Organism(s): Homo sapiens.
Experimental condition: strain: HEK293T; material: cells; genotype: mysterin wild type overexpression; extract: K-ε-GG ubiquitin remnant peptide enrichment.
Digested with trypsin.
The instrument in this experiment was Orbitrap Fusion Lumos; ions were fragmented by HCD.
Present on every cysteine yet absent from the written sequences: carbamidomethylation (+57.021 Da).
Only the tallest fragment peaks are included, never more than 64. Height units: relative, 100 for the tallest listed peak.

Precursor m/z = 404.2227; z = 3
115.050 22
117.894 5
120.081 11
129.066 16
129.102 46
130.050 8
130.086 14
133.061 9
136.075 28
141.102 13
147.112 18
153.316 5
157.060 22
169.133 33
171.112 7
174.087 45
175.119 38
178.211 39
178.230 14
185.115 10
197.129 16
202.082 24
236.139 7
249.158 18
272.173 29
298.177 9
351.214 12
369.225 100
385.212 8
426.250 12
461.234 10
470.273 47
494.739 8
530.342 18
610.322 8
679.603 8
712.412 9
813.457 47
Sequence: NSPVTK[GG]TPPR
Confidence: 99%
Mods: a diglycine remnant of ubiquitin on K6; Molecular formula: C51H87N17O17; Theoretical neutral mass: 1209.6466 Da; Error: -0.3 ppm; Matched intensity: 54%; From protein: Eukaryotic translation initiation factor 4E-binding protein 1 (EIF4EBP1, Q13541); Protein's organism: Homo sapiens
Peak annotations:
169.133: PV-CO internal
174.087: a2
175.119: y1
185.115: y3(2+)
197.129: PV internal
202.082: b2
272.173: y2
298.177: PVT internal
351.214: y3-H2O
369.225: y3
385.212: SPVT internal
470.273: y4
712.412: y5
813.457: y6